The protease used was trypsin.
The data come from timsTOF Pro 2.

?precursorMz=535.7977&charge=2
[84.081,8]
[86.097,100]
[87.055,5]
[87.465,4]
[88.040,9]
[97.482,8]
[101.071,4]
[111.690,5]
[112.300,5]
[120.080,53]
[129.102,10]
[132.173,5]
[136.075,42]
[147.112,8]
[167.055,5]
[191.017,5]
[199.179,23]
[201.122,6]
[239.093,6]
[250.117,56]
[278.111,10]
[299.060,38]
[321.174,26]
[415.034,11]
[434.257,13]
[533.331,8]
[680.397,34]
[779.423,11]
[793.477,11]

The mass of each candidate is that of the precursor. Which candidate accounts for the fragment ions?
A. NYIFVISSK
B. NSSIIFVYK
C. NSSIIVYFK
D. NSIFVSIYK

(A)

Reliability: confident
Fragment matches:
* 84.081 = K-17 immonium
* 86.097 = L/I immonium
* 87.055 = a1
* 120.080 = F immonium
* 129.102 = y1-18
* 136.075 = Y immonium
* 147.112 = y1
* 201.122 = int IS
* 250.117 = a2
* 278.111 = b2
* 321.174 = y3
* 434.257 = y4
* 533.331 = y5
* 680.397 = y6
* 793.477 = y7